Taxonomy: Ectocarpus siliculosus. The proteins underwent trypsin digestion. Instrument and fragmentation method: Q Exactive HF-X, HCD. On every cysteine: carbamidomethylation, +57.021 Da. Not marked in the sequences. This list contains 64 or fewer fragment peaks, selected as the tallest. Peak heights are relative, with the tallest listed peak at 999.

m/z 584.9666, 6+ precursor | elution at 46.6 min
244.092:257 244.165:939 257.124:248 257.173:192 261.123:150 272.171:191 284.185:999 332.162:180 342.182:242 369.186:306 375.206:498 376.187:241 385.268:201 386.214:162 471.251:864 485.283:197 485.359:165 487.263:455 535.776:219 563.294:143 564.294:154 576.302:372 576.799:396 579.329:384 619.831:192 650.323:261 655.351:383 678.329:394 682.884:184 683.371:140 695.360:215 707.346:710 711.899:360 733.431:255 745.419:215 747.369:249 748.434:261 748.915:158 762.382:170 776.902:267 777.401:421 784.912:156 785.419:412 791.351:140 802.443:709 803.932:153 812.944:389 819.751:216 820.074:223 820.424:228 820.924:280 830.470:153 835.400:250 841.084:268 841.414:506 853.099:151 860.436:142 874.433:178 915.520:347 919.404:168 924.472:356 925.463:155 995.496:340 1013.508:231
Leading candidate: LKEAVTGGEVGDVHM(+15.99)M(+15.99)HIVSRDPSPPPVNYIK (confidence 60%)
Peak annotations: 683.371 y12-NH3++, 733.431 y6+, 784.912 y14++, 830.470 y7+, 841.084 y22+++, 841.414 y22+++ M+1